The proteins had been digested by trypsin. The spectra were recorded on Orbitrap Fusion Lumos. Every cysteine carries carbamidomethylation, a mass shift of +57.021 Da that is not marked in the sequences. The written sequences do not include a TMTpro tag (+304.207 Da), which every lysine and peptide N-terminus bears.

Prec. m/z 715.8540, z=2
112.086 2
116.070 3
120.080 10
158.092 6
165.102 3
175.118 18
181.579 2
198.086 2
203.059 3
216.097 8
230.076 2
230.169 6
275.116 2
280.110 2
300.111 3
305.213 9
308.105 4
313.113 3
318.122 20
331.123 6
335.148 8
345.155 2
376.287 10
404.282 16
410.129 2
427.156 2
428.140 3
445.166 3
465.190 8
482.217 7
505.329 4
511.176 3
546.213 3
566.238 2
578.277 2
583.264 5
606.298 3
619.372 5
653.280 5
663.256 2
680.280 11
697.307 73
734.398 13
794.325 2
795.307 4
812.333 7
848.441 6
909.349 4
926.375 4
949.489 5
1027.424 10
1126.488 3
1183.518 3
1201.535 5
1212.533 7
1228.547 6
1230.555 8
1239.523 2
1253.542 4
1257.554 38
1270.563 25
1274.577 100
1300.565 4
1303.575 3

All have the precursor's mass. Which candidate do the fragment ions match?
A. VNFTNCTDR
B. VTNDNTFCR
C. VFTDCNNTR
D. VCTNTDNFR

B, VTNDNTFCR.

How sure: 0.99
What each peak is: 175.12 [y1]; 335.15 [y2]; 482.22 [y3]; 583.26 [y4]; 697.31 [y5]; 812.33 [y6]; 926.38 [y7]; 1027.42 [y8]; 404.28 [b1]; 505.33 [b2]; 619.37 [b3]; 734.40 [b4]; 848.44 [b5]; 949.49 [b6]; 158.09 [y1-NH3]; 318.12 [y2-NH3]; 465.19 [y3-NH3]; 566.24 [y4-NH3]; 680.28 [y5-NH3]; 794.33 [y6-H2O]; 795.31 [y6-NH3]; 909.35 [y7-NH3]; 376.29 [a1]; 198.09 [TN-H2O internal]; 216.10 [TN internal]; 230.08 [ND internal]; 280.11 [FC-CO internal]; 308.11 [FC internal]; 313.11 [TND-H2O internal]; 331.12 [TND internal]; 445.17 [TNDN internal]; 112.09 [imm(R-NH3)]; 120.08 [imm(F)]; 305.21 [intact tag]